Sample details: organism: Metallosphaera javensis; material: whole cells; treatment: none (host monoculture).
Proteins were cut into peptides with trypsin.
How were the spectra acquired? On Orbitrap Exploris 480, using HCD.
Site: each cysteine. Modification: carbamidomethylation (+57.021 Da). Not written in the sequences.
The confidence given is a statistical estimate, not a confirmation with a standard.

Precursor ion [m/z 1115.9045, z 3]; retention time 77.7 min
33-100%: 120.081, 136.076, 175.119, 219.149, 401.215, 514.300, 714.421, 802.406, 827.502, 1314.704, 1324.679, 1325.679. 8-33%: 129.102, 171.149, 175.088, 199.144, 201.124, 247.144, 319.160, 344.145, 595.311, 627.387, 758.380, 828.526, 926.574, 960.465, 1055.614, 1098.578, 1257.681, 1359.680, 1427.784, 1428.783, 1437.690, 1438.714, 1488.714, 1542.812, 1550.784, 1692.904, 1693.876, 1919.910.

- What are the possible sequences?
  FVSQGVNENRDIETTLDIGW(+15.99)EVLSILPER 0.90

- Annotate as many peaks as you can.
  imm F 120.081
y1 175.119
int(LS) 201.124
a2 219.149
b2 247.144
y3 401.215
y4 514.300
y5 627.387
y6 714.421
y7 827.502
y8 926.574
y9 1055.614
y10 1257.681
y11 1314.704
b12 1359.680
y12 1427.784
y12 iso1 1428.783
b13 1488.714
y13 1542.812

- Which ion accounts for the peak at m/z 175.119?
  m/z 175.119 is labelled y1, which refers to the last residue (R), charge 1+.

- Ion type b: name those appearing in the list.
  b2, b12 and b13.

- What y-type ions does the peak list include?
  y1, y3, y4, y5, y6, y7, y8, y9, y10, y11, y12 and y13.